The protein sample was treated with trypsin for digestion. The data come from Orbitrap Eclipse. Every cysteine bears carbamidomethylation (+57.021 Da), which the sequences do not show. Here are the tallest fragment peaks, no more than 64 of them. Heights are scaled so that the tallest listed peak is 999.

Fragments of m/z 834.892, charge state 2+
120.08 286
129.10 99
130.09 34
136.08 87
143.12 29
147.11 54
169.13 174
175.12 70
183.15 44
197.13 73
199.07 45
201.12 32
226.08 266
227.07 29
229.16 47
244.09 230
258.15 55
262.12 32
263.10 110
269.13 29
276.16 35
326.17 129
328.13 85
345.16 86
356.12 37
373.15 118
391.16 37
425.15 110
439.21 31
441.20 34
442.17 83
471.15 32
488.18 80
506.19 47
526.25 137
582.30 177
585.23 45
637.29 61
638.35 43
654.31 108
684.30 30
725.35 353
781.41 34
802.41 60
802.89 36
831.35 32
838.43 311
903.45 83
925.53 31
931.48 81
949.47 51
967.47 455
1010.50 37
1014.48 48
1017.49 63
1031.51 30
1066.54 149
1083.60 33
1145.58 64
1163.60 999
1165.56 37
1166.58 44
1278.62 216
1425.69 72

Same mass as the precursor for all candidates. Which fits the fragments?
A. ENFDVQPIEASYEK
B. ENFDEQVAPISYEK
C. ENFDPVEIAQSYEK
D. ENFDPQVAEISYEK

ENFDPVEIAQSYEK, choice C. Matched b and y ions by option: 11 for A, 11 for B, 17 for C and 12 for D.

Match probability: 99%
Peak assignments:
  1163.60 y10
  967.47 y8
  725.35 y6
  838.43 y7
  120.08 F immonium
  226.08 b2-H2O
  244.09 b2
  1278.62 y11
  582.30 y10++
  169.13 int(PV-CO)
  1066.54 y9
  526.25 y4
  326.17 int(PVE)
  373.15 b3-H2O
  263.10 int(FD)
  654.31 y5
  129.10 y1-H2O
  136.08 Y immonium
  488.18 b4-H2O
  197.13 int(PV)
  1425.69 y12
  1145.58 y10-H2O
  637.29 y5-NH3
  258.15 y2-H2O
  147.11 y1
  949.47 y8-H2O
  506.19 b4
  585.23 b5-H2O
  638.35 int(PVEIAQ)
  391.16 b3
  276.16 y2
  130.09 y1-NH3
  441.20 int(DPVE)
  262.12 int(NF)
  831.35 b7
  439.21 y3
  684.30 b6-H2O
  227.07 b2-NH3